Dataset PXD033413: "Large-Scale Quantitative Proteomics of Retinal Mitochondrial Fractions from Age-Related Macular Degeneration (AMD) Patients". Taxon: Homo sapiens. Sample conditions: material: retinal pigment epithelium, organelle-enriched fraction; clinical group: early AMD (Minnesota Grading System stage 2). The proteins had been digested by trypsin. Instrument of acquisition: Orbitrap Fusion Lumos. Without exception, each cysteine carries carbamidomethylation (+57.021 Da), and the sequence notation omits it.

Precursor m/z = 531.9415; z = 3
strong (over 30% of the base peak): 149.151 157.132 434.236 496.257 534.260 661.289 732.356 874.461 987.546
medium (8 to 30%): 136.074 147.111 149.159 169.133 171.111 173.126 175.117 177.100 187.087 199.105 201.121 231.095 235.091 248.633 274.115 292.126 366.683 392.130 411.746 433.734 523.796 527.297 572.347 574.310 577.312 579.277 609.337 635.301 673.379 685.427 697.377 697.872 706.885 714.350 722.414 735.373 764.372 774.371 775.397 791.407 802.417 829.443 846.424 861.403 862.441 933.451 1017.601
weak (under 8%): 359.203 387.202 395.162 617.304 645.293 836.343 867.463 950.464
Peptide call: LGHLQQGGAPTPFDR
Conf.: fairly confident
Alternative assignments: none
Formula: C70H108N22O21 | Error: -2.0 ppm | Protein match: ATP-dependent 6-phosphofructokinase, liver type (PFKL, P17858) | Residues: 658-672 | Measured neutral mass: 1592.803 Da | Specificity: one end was not made by the enzyme | Order not shown by the fragments: L1-G2, H3-G8, P12-D14
Identified fragments:
175.117: y1
534.260: y4
635.301: y5
732.356: y6
366.683: y6^2
171.111: b2
791.407: b8
862.441: b9
714.350: y6-18
387.202: b8-18^2